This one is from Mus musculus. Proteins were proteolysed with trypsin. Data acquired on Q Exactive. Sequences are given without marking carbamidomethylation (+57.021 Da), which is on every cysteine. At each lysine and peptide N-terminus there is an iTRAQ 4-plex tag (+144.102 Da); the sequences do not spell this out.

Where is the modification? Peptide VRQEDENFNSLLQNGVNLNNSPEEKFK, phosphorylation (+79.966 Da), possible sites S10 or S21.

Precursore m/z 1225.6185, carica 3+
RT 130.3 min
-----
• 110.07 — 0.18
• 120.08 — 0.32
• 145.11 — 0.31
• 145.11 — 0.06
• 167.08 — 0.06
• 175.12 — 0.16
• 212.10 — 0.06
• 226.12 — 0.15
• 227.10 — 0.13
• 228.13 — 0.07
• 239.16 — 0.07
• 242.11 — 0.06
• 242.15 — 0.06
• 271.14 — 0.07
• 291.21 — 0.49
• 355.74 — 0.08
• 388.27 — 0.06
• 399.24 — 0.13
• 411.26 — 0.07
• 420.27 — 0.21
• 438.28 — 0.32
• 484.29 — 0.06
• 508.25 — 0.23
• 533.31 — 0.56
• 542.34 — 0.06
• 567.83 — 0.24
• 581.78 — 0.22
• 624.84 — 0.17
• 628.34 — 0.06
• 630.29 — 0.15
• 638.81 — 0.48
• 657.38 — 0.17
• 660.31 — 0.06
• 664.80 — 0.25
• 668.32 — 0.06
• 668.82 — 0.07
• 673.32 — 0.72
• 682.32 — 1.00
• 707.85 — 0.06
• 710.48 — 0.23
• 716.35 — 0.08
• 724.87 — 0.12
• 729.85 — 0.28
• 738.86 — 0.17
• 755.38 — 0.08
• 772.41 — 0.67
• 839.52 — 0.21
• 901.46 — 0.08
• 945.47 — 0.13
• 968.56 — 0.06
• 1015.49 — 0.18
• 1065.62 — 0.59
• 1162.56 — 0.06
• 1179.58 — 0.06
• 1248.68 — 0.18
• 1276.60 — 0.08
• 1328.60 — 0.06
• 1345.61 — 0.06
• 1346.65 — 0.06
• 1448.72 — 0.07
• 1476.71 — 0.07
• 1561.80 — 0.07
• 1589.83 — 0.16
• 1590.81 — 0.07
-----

The observation of b(10)^2 at 682.32, b(11)^2 at 738.86 and b(11) at 1476.71 is consistent with S21 and inconsistent with S10. S21 is the site: VRQEDENFNSLLQNGVNLNNS(ph)PEEKFK.

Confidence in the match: secure, 99%
Assignments:
291.21,y(1)
438.28,y(2)
710.48,y(3)
355.74,y(3)^2
839.52,y(4)
420.27,y(4)^2
968.56,y(5)
1065.62,y(6)
533.31,y(6)^2
1346.65,y(8)
657.38,b(4)
772.41,b(5)
901.46,b(6)
1015.49,b(7)
508.25,b(7)^2
1162.56,b(8)
581.78,b(8)^2
1276.60,b(9)
638.81,b(9)^2
682.32,b(10)^2
1476.71,b(11)
738.86,b(11)^2
411.26,y(4)-H2O^2
567.83,y(7)-H3PO4^2
1248.68,y(8)-H3PO4
624.84,y(8)-H3PO4^2
755.38,b(5)-NH3
630.29,b(9)-NH3^2
1345.61,b(10)-H2O
673.32,b(10)-H2O^2
729.85,b(11)-H2O^2
1448.72,a(11)
227.10,int PE
228.13,int NL
242.15,int LQ
271.14,int NGV
628.34,int PEEK
120.08,imm(F)
145.11,cleaved tag